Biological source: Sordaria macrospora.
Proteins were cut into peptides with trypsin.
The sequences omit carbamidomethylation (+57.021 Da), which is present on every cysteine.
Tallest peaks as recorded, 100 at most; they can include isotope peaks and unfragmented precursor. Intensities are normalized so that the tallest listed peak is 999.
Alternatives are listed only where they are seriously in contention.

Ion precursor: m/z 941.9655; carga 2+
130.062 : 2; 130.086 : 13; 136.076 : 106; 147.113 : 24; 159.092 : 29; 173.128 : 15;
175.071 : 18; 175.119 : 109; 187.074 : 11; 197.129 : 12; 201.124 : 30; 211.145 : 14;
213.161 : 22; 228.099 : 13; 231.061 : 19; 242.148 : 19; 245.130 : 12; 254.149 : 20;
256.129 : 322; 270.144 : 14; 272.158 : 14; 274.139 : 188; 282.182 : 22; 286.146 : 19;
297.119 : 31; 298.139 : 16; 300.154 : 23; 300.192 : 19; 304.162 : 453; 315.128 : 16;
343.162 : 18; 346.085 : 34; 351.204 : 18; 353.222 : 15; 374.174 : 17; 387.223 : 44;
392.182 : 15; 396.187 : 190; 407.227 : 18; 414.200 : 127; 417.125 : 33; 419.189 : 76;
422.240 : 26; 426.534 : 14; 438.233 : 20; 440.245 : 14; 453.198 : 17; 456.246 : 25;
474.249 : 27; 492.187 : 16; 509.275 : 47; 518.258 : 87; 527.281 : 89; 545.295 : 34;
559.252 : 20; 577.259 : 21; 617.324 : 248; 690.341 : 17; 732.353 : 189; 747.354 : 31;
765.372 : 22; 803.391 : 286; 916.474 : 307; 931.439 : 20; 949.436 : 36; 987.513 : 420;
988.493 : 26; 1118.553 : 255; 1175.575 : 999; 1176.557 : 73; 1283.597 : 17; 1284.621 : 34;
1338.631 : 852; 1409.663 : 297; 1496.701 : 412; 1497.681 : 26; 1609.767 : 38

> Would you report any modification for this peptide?
No, there is none to report.

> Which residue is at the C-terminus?
Arginine, R.

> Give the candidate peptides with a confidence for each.
SSVLSAYGMALADVVDER (very strong, 99%)

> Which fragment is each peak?
immonium Y 136.08, int(LS-CO) 173.13, b2 175.07, y1 175.12, int(LS) 201.12, int(VL) 213.16, int(LSA-H2O) 254.15, b3-H2O 256.13, int(LSA) 272.16, b3 274.14, int(SVL-H2O) 282.18, int(LAD) 300.15, int(SVL) 300.19, y2 304.16, b4 387.22, y3 419.19, b5-H2O 456.25, y4 518.26, b6-H2O 527.28, b6 545.30, y5 617.32, b7-H2O 690.34, y6 732.35, b8 765.37, y7 803.39, y8 916.47, b10-H2O 949.44, y9 987.51, y10 1118.55, y11 1175.58, y12 1338.63, y13 1409.66, y14 1496.70

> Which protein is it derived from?
5-oxoprolinase (SMACR_03136, A0A8S8ZXX1), residues 539 to 556.

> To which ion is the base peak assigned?
Ion: y11. m/z: 1175.575. Corresponds to the last 11 residues (GMALADVVDER), charge 1+.